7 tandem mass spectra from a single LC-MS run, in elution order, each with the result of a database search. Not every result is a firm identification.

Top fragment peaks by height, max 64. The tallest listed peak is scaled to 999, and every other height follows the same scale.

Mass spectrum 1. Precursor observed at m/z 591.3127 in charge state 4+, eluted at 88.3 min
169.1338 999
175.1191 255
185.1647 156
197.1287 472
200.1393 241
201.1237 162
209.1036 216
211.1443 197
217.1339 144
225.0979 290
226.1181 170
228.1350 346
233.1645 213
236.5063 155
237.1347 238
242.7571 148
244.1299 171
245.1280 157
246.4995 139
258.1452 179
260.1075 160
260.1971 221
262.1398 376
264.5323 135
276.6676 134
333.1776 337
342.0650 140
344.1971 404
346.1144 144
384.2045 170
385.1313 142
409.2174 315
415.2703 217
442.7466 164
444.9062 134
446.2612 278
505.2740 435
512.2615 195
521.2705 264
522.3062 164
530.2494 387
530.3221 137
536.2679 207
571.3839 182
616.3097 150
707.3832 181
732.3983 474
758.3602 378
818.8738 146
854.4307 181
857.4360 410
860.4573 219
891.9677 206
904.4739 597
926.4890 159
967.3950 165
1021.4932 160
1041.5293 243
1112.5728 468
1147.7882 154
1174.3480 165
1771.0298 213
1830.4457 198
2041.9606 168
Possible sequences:
  PVFVHAGPFANIAHGNSSILADK	very likely
Order not fixed by the main ion series: P1-V2, V4-H5, A6-I12, G15-I19, D22-K23
Fragment assignments: 169.1338 (a2) | 197.1287 (b2) | 226.1181 (internal AGP) | 244.1299 (y2-H2O) | 262.1398 (y2) | 333.1776 (y3) | 344.1971 (b3) | 384.2045 (internal FVH) | 446.2612 (y4) | 512.2615 (y10-H2O++) | 521.2705 (y10++) | 891.9677 (y18++) | 904.4739 (y9) | 1041.5293 (y10) | 1112.5728 (y11)

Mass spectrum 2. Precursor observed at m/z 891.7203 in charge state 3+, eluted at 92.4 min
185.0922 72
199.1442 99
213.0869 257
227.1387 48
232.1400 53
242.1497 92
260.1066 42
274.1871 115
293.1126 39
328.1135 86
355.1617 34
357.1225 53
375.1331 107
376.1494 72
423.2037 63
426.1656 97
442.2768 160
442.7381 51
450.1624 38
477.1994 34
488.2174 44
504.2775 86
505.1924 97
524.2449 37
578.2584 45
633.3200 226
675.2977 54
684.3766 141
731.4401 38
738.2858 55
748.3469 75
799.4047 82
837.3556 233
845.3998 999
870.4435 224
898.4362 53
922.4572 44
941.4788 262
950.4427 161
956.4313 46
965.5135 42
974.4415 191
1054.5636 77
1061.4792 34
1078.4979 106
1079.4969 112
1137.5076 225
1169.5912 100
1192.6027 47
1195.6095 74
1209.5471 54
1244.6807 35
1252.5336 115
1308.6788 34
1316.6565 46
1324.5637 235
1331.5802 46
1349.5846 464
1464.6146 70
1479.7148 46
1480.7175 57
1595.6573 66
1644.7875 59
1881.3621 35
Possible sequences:
  KN[+0.9840]GNYC[+57.0215]VLQMDPDYEPDETEVR	very likely
  KNGN[+0.9840]YC[+57.0215]VLQMDPDYEPDETEVR	long shot
Protein's organism: Dicentrarchus labrax; Order not fixed by the main ion series: K1-Y5, T19-E20, V21-R22
Fragment assignments for the first candidate: 185.0922 (internal DP-CO) | 213.0869 (internal DP) | 242.1497 (internal LQ) | 260.1066 (internal C[+57.0215]V) | 274.1871 (y2) | 293.1126 (internal YE) | 328.1135 (internal DPD) | 375.1331 (internal QMD) | 376.1494 (internal PDY) | 423.2037 (y7++) | 450.1624 (internal N[+0.9840]GNY) | 488.2174 (internal LQMD) | 504.2775 (y4) | 505.1924 (internal PDYE) | 578.2584 (b5) | 633.3200 (y5) | 675.2977 (y11++) | 738.2858 (b6) | 748.3469 (y6) | 837.3556 (b7) | 845.3998 (y7) | 950.4427 (b8) | 956.4313 (y8-H2O) | 974.4415 (y8) | 1061.4792 (b9-NH3) | 1078.4979 (b9) | 1079.4969 (b9 isotope) | 1137.5076 (y9) | 1209.5471 (b10) | 1252.5336 (y10) | 1324.5637 (b11) | 1331.5802 (y11-H2O) | 1349.5846 (y11) | 1464.6146 (y12) | 1595.6573 (y13)

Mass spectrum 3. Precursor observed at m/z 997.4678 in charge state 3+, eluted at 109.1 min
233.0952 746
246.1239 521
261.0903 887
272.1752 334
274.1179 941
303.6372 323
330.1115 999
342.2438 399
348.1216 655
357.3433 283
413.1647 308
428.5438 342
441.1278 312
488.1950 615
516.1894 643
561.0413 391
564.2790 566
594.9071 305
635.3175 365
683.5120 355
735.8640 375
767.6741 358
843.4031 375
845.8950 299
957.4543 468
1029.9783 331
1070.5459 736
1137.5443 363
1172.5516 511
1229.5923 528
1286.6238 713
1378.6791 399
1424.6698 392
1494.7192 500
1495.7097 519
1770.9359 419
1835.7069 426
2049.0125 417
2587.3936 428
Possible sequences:
  EMSWIADTYANTIAHTDINAHAC[+57.0215]VTGK	very likely
Protein's organism: Dicentrarchus labrax; Order not fixed by the main ion series: E1-M2, W4-I5, A6-I13, A14-H15, T16-D17, A20-H21, C23-K27
Fragment assignments: 233.0952 (a2) | 246.1239 (internal SW-CO) | 261.0903 (b2) | 274.1179 (internal SW) | 330.1115 (b3-H2O) | 348.1216 (b3) | 516.1894 (b4-H2O) | 564.2790 (y5) | 635.3175 (y6) | 843.4031 (y8) | 957.4543 (y9) | 1070.5459 (y10) | 1172.5516 (y22++) | 1286.6238 (y12) | 1494.7192 (y14) | 1495.7097 (y14 isotope)

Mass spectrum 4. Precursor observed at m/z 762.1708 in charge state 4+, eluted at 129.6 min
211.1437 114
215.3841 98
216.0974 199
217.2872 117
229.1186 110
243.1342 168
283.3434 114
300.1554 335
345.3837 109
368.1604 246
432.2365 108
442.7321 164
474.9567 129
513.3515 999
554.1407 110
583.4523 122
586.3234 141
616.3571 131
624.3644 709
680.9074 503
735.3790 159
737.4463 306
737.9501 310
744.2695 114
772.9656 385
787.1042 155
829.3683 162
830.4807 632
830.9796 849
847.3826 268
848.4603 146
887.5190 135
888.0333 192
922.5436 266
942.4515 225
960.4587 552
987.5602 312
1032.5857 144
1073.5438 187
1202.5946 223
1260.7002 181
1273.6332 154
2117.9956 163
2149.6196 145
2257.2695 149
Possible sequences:
  KEGN[+0.9840]ASGTTLLEALDAILPPARPTDKPLR	likely
Fragment assignments: 211.1437 (internal LP) | 216.0974 (internal ASG) | 229.1186 (internal LD) | 243.1342 (internal LE) | 300.1554 (internal ALD) | 513.3515 (y4) | 624.3644 (y11++) | 680.9074 (y12++) | 737.4463 (y13++) | 737.9501 (y13++ isotope) | 772.9656 (y14++) | 829.3683 (b9-H2O) | 830.4807 (y15++) | 830.9796 (y15++ isotope) | 847.3826 (b9) | 922.5436 (y17++) | 942.4515 (b10-H2O) | 960.4587 (b10) | 1073.5438 (b11) | 1202.5946 (b12) | 1273.6332 (b13)

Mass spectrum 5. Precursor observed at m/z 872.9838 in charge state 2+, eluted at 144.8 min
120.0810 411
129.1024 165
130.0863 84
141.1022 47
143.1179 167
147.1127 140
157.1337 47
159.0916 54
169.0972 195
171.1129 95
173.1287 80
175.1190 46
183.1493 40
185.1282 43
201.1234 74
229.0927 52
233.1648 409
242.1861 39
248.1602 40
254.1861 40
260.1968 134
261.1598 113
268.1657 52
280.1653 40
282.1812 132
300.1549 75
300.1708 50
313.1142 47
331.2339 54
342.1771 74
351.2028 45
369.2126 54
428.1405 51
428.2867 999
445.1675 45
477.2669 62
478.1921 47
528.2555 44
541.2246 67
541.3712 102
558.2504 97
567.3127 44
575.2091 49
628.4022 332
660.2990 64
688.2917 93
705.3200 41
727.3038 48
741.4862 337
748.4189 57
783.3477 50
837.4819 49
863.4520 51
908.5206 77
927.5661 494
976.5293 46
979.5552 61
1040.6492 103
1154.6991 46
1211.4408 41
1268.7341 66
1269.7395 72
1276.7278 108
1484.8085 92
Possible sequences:
  IFN[+0.9840]TNNLWISLPAIK	very likely
  IFNTN[+0.9840]NLWISLPAIK	long shot
Protein's organism: Dicentrarchus labrax; Order not fixed by the main ion series: I1-F2, N3-T4
Fragment assignments for the first candidate: 120.0810 (immonium F) | 129.1024 (y1-H2O) | 130.0863 (y1-NH3) | 141.1022 (internal PA-CO) | 147.1127 (y1) | 157.1337 (internal AI-CO) | 159.0916 (immonium W) | 169.0972 (internal PA) | 173.1287 (internal IS-CO) | 185.1282 (internal AI) | 201.1234 (internal IS) | 229.0927 (internal NN) | 233.1648 (a2) | 242.1861 (y2-H2O) | 260.1968 (y2) | 261.1598 (b2) | 282.1812 (internal LPA) | 300.1708 (internal LW) | 331.2339 (y3) | 342.1771 (internal NNL) | 369.2126 (internal SLPA) | 428.2867 (y4) | 445.1675 (internal N[+0.9840]TNN) | 478.1921 (internal FN[+0.9840]TN) | 528.2555 (internal NNLW) | 541.3712 (y5) | 628.4022 (y6) | 688.2917 (b6-NH3) | 705.3200 (b6) | 741.4862 (y7) | 927.5661 (y8) | 1040.6492 (y9) | 1154.6991 (y10) | 1268.7341 (y11) | 1269.7395 (y11 isotope) | 1484.8085 (y13)

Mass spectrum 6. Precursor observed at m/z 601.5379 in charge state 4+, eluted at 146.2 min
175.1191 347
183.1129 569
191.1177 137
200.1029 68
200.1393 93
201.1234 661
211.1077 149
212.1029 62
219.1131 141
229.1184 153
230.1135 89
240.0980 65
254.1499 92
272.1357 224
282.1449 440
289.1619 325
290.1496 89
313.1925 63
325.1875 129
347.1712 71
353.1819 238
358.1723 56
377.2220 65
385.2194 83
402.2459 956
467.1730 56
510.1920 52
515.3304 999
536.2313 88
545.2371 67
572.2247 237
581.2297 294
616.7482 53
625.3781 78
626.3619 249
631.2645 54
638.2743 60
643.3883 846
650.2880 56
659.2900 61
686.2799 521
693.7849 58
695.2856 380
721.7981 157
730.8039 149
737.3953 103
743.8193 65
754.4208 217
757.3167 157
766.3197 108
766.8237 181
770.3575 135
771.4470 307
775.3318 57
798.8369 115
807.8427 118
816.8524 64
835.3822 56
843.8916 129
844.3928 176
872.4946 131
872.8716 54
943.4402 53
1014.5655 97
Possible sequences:
  EVAAFAQFGSDLDAATQQLLNR and a calcium ion in place of two protons (+37.947 Da), position not fixed by the fragments	very likely
Fragment assignments: 175.1191 (y1) | 191.1177 (internal AF-CO) | 200.1029 (internal AQ) | 201.1234 (a2) | 211.1077 (b2-H2O) | 212.1029 (internal TQ-H2O) | 219.1131 (internal AF) | 229.1184 (b2) | 230.1135 (internal TQ) | 272.1357 (y2-NH3) | 282.1449 (b3-H2O) | 289.1619 (y2) | 290.1496 (internal AAF) | 347.1712 (internal FAQ) | 353.1819 (b4-H2O) | 358.1723 (internal TQQ) | 385.2194 (y3-NH3) | 402.2459 (y3) | 515.3304 (y4) | 626.3619 (y5-NH3) | 643.3883 (y5) | 754.4208 (y6-NH3) | 770.3575 (y14++) | 771.4470 (y6) | 835.3822 (y15-NH3++) | 843.8916 (y15++) | 844.3928 (y15++ isotope) | 872.4946 (y7) | 943.4402 (y17++) | 1014.5655 (y9)

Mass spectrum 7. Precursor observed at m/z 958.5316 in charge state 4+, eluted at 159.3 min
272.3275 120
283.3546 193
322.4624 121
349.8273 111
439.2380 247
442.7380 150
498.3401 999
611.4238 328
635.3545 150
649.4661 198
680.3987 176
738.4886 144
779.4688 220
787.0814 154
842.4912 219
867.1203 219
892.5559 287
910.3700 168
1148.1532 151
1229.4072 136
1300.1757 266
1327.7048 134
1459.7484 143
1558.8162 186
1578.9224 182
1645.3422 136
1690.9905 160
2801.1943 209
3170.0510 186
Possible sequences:
  DQPVILLLLDITPM[+15.9949]LPVLDGVVMELQDC[+57.0215]ALPLLR via the M+2 peak	long shot
  DQPVILLLLDITPMLPVLDGVVM[+15.9949]ELQDC[+57.0215]ALPLLR via the M+2 peak	long shot
Fragment assignments for the first candidate: 498.3401 (y4) | 611.4238 (y5) | 649.4661 (internal PVILLL) | 779.4688 (b7) | 842.4912 (y7) | 892.5559 (b8) | 1327.7048 (y11)

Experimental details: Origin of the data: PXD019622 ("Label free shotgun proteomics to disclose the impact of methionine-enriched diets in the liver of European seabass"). Sampled organism(s): Dicentrarchus labrax. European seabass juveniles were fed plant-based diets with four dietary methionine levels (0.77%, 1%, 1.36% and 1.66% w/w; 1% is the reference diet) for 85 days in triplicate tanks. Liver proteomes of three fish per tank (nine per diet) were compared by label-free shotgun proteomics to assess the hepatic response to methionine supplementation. Sample conditions: material: liver; time: 85 days of feeding. Proteolytic enzyme: trypsin. The instrument in this experiment was Q Exactive.